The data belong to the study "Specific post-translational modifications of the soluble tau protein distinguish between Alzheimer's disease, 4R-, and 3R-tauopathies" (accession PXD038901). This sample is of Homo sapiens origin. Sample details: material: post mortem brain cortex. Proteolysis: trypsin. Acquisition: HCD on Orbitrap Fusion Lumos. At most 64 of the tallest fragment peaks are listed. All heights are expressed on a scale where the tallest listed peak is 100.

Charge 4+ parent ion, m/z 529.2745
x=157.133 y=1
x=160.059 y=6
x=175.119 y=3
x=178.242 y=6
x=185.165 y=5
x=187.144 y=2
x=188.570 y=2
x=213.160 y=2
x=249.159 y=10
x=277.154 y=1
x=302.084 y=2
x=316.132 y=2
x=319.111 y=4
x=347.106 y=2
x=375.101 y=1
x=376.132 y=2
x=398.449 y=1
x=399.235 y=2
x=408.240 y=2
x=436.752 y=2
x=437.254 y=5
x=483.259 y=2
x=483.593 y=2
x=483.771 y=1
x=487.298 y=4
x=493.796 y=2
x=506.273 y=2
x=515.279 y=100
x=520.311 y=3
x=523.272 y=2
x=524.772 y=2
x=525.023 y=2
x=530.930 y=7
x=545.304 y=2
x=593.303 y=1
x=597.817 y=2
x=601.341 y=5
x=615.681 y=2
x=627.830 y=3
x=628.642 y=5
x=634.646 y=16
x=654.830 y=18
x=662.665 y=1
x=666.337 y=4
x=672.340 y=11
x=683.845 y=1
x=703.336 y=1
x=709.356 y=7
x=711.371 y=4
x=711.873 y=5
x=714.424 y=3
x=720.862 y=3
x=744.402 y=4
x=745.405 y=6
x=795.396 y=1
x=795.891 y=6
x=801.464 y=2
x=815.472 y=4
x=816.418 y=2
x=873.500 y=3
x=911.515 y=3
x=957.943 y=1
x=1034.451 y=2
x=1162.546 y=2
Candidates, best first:
1. VLYRPDGQHDGKLYSTHK [0.90]
Monoisotopic mass: 2113.0705 Da; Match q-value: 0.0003; Protein match: Contactin-1 (CNTN1, Q12860); Taxon: Homo sapiens; Measured neutral mass: 2113.069 Da; Order not fixed by the main ion series: Y3-D6, G7-Q8, D10-K12, L13-K18
Interpreted peaks: 185.165 (a2) | 213.160 (b2) | 524.772 (y9(2+)) | 525.023 (precursor-NH3(4+)) | 593.303 (y10(2+)) | 634.646 (y16(3+)) | 672.340 (y17(3+)) | 683.845 (b12(2+)) | 744.402 (b6)